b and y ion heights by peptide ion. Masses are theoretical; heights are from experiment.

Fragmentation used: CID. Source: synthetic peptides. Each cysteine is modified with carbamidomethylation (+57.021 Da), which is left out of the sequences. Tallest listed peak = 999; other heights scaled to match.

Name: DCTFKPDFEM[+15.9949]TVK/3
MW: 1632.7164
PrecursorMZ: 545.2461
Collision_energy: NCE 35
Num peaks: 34
174.118 1 y3++
246.181 4 y2
276.065 109 b2
312.157 5 y5++
326.642 3 b5++
347.229 4 y3
375.168 8 b6++
377.113 22 b3
385.691 13 y6++
432.681 8 b7++
443.205 8 y7++
491.731 65 y8++
494.264 19 y4
506.216 20 b8++
524.181 23 b4
555.779 35 y9++
570.737 6 b9++
623.307 23 y5
629.313 245 y10++
644.255 5 b10++
652.276 7 b5
679.837 999 y11++
694.779 5 b11++
744.313 8 b12++
749.329 3 b6
759.852 6 y12++
770.375 15 y6
864.356 6 b7
885.402 5 y7
982.455 36 y8
1011.424 2 b8
1110.550 1 y9
1140.467 1 b9
1287.502 1 b10

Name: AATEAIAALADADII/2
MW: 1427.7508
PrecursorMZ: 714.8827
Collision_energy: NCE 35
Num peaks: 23
244.129 26 b3
245.186 79 y2
360.213 38 y3
373.172 70 b4
431.250 175 y4
444.209 90 b5
546.277 348 y5
557.293 689 b6
617.314 886 y6
628.330 395 b7
699.367 905 b8
730.398 972 y7
801.435 322 y8
812.451 942 b9
872.472 999 y9
883.488 686 b10
985.556 123 y10
998.515 82 b11
1056.594 53 y11
1069.552 82 b12
1184.579 703 b13
1185.636 385 y12
1297.663 278 b14

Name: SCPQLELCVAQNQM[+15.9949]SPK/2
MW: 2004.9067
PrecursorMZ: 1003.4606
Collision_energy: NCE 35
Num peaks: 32
331.198 26 y3
345.123 1 b3
460.219 6 y8++
473.181 13 b4
478.233 25 y4
586.265 34 b5
606.292 36 y5
646.310 2 y11++
715.308 53 b6
720.334 140 y6
767.374 12 y13++
828.392 70 b7
831.403 33 y14++
848.393 217 y7
879.929 999 y15++
919.430 302 y8
959.945 15 y16++
988.423 60 b8
1018.499 102 y9
1087.491 134 b9
1158.528 90 b10
1178.529 245 y10
1286.587 80 b11
1291.613 180 y11
1400.630 29 b12
1420.656 152 y12
1528.688 29 b13
1533.740 61 y13
1661.799 4 y14
1675.724 38 b14
1758.851 14 y15
1762.756 44 b15

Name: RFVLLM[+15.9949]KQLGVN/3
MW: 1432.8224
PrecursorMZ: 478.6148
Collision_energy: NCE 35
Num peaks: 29
133.061 1 y1
232.129 10 y2
258.668 2 b4++
289.151 27 y3
304.177 4 b2
315.210 19 b5++
329.698 5 y6++
388.728 81 b6++
402.235 15 y4
403.215 95 y7++
403.245 95 b3
452.775 9 b7++
459.758 37 y8++
516.299 100 y9++
516.329 100 b4
516.805 100 b8++
530.293 6 y5
565.834 1 y10++
573.347 126 b9++
601.858 74 b10++
629.413 83 b5
639.368 2 y11++
651.392 999 b11++
658.388 54 y6
776.449 45 b6
805.424 38 y7
904.544 4 b7
918.508 2 y8
1032.602 1 b8

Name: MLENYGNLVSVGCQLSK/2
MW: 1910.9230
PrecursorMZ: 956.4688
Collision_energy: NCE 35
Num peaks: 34
347.229 17 y3
374.174 11 b3
475.287 28 y4
488.217 18 b4
489.258 6 y9++
545.800 5 y10++
602.821 2 y11++
631.332 5 y12++
635.318 67 y5
651.281 71 b5
692.340 771 y6
708.302 17 b6
712.864 10 y13++
769.885 18 y14++
791.408 177 y7
822.345 24 b7
834.406 105 y15++
878.440 999 y8
935.429 89 b8
977.508 303 y9
1034.498 215 b9
1090.593 86 y10
1121.530 57 b10
1204.635 114 y11
1220.598 123 b11
1261.657 245 y12
1277.620 20 b12
1424.720 58 y13
1437.650 17 b13
1538.763 40 y14
1565.709 13 b14
1667.806 11 y15
1678.793 28 b15
1765.825 12 b16

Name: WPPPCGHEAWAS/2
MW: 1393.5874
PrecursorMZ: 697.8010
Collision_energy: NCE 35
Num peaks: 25
284.139 70 b2
363.166 24 y3
381.192 24 b3
434.203 16 y4
459.182 9 y8++
478.245 9 b4
481.203 21 b8++
507.709 14 y9++
516.721 132 b9++
556.235 330 y10++
563.246 14 y5
604.761 134 y11++
609.761 466 b10++
638.276 24 b5
645.280 999 b11++
757.326 9 y7
832.356 44 b7
917.357 8 y8
961.398 54 b8
1014.410 28 y9
1032.436 157 b9
1111.463 410 y10
1208.515 17 y11
1218.515 21 b10
1289.552 3 b11

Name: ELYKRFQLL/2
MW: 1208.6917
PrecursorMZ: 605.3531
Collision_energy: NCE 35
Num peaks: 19
243.134 123 b2
245.186 167 y2
373.245 21 y3
402.758 39 y6++
406.197 36 b3
483.264 234 b7++
484.290 858 y7++
520.313 75 y4
534.292 132 b4
539.806 999 b8++
540.832 640 y8++
676.414 469 y5
690.393 115 b5
804.509 349 y6
837.462 131 b6
965.520 182 b7
967.572 316 y7
1078.604 14 b8
1080.656 8 y8

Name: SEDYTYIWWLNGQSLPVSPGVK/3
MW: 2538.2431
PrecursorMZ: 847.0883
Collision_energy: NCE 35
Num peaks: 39
244.147 4 y5++
303.203 2 y3
332.109 17 b3
342.208 63 y7++
398.750 13 y8++
400.255 63 y4
442.266 3 y9++
487.287 100 y5
495.172 34 b4
506.295 24 y10++
586.356 42 y6
591.828 102 y12++
596.220 60 b5
648.370 203 y13++
683.409 868 y7
741.409 979 y14++
759.283 197 b6
796.493 126 y8
834.449 999 y15++
872.367 397 b7
883.525 164 y9
890.991 306 y16++
1011.583 20 y10
1023.046 79 y18++
1058.447 328 b8
1068.605 23 y11
1104.578 15 y19++
1162.092 48 y20++
1182.648 35 y12
1226.613 33 y21++
1244.526 77 b9
1295.732 22 y13
1357.610 48 b10
1471.653 12 b11
1481.811 2 y14
1528.674 16 b12
1656.733 9 b13
1743.765 23 b14
1856.849 20 b15

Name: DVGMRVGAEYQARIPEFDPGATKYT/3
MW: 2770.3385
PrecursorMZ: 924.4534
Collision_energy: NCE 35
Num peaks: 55
283.129 3 y2
292.158 1 y5++
358.181 1 b7++
369.195 1 y7++
403.165 1 b4
411.224 5 y3
500.243 1 y9++
512.271 5 y4
539.753 1 b10++
559.266 1 b5
564.764 1 y10++
583.309 2 y5
613.290 1 y11++
639.301 1 b12++
640.330 1 y6
658.334 2 b6
715.356 2 b7
717.351 19 b13++
737.383 235 y7
747.883 3 y13++
773.893 25 b14++
783.402 2 y14++
786.393 3 b8
822.420 1 b15++
847.431 2 y15++
852.410 5 y8
915.435 10 b9
928.963 1 y16++
960.475 105 b17++
993.484 1 y17++
999.478 4 y9
1017.989 999 b18++
1057.513 2 y19++
1066.515 2 b19++
1078.499 2 b10
1095.026 21 b20++
1107.047 3 y20++
1128.521 1 y10
1130.544 73 b21++
1181.068 64 b22++
1185.098 1 y21++
1206.557 1 b11
1225.573 6 y11
1245.116 47 b23++
1250.618 1 y22++
1277.594 1 b12
1279.129 1 y23++
1326.647 1 b24++
1328.663 1 y24++
1338.658 2 y12
1433.695 1 b13
1494.759 1 y13
1546.779 1 b14
1565.796 1 y14
1772.875 1 b16

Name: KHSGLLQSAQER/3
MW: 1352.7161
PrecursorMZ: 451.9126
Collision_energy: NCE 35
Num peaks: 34
175.119 30 y1
177.100 3 b3++
216.614 16 y3++
252.132 21 y4++
262.153 8 b5++
266.161 52 b2
295.648 126 y5++
304.162 101 y2
318.695 291 b6++
353.193 31 b3
359.678 273 y6++
382.724 454 b7++
410.215 8 b4
416.220 107 y7++
426.240 175 b8++
432.220 283 y3
461.759 116 b9++
472.762 7 y8++
501.272 27 y9++
503.257 277 y4
523.299 119 b5
525.788 56 b10++
544.788 160 y10++
590.289 999 y5
590.309 999 b11++
613.318 65 y11++
636.383 198 b6
718.348 223 y6
764.441 79 b7
831.432 9 y7
851.473 11 b8
922.510 4 b9
944.516 1 y8
1088.569 1 y10

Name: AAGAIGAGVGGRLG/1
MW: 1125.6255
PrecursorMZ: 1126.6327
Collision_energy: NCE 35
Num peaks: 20
345.224 7 y3
384.224 15 b5
402.246 9 y4
441.246 27 b6
459.267 49 y5
512.283 30 b7
558.336 37 y6
569.304 43 b8
615.357 114 y7
668.373 98 b9
686.394 99 y8
725.394 44 b10
743.416 231 y9
782.416 15 b11
856.500 126 y10
927.537 103 y11
938.517 999 b12
984.559 235 y12
1051.601 465 b13
1055.596 43 y13